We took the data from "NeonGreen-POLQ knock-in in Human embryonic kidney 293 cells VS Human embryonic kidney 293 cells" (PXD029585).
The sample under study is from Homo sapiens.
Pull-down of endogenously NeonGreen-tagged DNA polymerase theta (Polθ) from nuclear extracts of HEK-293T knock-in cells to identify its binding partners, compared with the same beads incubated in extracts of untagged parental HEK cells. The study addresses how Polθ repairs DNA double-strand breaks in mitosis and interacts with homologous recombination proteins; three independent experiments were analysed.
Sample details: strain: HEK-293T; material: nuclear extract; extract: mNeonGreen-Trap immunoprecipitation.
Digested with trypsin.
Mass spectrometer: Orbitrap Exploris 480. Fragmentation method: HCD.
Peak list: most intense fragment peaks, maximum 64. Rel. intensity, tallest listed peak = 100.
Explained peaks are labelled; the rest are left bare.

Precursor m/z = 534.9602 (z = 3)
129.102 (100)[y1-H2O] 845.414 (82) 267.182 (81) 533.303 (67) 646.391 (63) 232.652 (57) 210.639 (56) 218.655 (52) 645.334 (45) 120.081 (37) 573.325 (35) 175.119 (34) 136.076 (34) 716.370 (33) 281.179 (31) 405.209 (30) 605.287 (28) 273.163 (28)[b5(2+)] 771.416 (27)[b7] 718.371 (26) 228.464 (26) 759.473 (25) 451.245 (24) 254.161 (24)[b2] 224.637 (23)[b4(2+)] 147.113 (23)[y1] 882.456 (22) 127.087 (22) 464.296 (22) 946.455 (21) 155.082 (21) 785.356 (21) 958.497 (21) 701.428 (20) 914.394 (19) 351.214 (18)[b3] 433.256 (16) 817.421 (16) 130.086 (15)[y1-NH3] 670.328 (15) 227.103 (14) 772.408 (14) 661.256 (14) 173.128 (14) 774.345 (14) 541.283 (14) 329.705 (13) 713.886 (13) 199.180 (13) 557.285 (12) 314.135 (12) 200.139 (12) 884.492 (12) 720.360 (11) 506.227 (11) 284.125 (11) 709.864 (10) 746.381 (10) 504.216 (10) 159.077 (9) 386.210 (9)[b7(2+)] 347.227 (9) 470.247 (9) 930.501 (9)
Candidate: PRPPPPEMPESLKK
Chance of being right: 0.85
Mods: none
Explained intensity: 16%
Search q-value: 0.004
Measured neutral mass: 1601.859 Da
Specificity: one end was not made by the enzyme
Order taken from the database: P1-R2, P6-E7, M8-K13